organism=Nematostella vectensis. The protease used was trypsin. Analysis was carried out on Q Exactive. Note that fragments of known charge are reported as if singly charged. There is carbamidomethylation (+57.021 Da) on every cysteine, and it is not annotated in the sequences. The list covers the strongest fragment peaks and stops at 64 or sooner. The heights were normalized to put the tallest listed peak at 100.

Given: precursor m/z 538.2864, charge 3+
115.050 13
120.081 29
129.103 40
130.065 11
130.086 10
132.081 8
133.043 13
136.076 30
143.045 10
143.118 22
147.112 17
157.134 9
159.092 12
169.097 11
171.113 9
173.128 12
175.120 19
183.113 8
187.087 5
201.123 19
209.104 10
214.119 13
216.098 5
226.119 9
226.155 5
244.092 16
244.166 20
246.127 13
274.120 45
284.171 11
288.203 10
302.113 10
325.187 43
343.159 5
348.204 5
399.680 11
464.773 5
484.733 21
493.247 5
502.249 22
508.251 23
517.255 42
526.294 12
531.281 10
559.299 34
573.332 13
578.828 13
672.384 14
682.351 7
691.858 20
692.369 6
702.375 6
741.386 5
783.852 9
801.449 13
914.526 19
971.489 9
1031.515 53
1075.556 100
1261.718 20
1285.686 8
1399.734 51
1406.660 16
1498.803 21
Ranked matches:
- (+43.01)-AVNEIDKQLGFAHK, 0.80
Explained peaks:
- 115.050: b1
- 120.081: imm F
- 129.103: y1-H2O
- 130.086: y1-NH3
- 147.112: y1
- 214.119: b2
- 284.171: y2
- 343.159: int VNE
- 464.773: y8^2+
- 559.299: y5
- 578.828: y10^2+
- 672.384: y6
- 691.858: y12-NH3^2+
- 741.386: y13-NH3^2+
- 1285.686: y11
- 1399.734: y12
- 1498.803: y13